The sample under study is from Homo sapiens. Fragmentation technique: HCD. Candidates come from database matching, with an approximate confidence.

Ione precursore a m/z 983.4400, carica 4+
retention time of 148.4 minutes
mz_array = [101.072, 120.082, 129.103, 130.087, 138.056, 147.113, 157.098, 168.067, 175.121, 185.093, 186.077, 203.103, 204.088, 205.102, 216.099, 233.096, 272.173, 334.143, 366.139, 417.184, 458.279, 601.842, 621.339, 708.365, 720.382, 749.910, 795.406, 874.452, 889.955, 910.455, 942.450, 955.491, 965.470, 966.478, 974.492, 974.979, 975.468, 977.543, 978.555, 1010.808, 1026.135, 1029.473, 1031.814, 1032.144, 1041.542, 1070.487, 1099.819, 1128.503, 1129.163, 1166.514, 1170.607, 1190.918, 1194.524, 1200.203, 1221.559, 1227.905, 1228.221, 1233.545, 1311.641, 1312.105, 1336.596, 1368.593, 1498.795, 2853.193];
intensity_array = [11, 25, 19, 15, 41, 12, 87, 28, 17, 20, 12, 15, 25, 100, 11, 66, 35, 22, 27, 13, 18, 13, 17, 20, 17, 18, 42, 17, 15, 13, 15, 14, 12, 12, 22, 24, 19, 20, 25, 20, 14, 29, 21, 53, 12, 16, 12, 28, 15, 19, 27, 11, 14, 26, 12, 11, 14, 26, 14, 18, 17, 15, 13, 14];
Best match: TMTTNSSDPFLNSGTYHSRDESTDSGLSM[Oxidation]SSYSVPR (0.90)
Mass error: +9.0 ppm; Share of listed intensity explained: 40%; Protein: Transcriptional coactivator YAP1 (YAP1, P46937); Protein's organism: Homo sapiens; Order not shown by the fragments: T1-M2, T4-D8, P9-L11, N12-L27, S33-V34
Ion assignments:
205.102  a2
233.096  b2
1032.144  y28(3+) iso1
795.406  y7
272.173  y2
1029.473  y9
1233.545  y34(3+)
120.082  F immonium
334.143  b3
1031.814  y28(3+)
708.365  y6
458.279  y4
175.121  y1
621.339  y5
1336.596  y25-CH4SO(2+)
1368.593  y25(2+)
942.450  y8
417.184  b4-H2O
966.478  y9-CH4SO iso1
965.470  y9-CH4SO